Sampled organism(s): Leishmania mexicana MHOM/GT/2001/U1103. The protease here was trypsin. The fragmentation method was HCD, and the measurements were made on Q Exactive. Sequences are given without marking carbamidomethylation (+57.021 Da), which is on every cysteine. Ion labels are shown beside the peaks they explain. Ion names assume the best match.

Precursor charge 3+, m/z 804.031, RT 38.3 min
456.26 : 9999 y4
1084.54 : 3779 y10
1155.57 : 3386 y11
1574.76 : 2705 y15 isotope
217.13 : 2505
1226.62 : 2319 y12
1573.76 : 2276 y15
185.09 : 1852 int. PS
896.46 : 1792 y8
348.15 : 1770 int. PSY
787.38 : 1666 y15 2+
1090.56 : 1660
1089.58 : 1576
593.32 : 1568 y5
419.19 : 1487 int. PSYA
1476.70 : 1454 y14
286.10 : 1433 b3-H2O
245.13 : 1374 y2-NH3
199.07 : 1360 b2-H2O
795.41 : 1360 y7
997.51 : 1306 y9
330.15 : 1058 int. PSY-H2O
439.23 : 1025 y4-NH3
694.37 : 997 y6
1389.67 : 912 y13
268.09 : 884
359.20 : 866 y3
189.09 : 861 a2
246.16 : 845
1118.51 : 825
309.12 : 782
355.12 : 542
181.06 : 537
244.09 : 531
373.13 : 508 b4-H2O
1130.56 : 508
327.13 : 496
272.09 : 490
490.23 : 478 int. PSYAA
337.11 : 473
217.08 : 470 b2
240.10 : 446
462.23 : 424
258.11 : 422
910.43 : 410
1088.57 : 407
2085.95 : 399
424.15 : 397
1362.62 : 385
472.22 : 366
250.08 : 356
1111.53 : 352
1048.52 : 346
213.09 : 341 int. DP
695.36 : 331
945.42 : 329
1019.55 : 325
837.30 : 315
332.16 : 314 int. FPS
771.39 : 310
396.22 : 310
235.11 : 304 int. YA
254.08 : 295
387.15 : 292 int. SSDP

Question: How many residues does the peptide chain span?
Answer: Number of residues: 23.

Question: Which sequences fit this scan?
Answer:
* ESSSSDPFPSYAASTTTTHPPSR	confident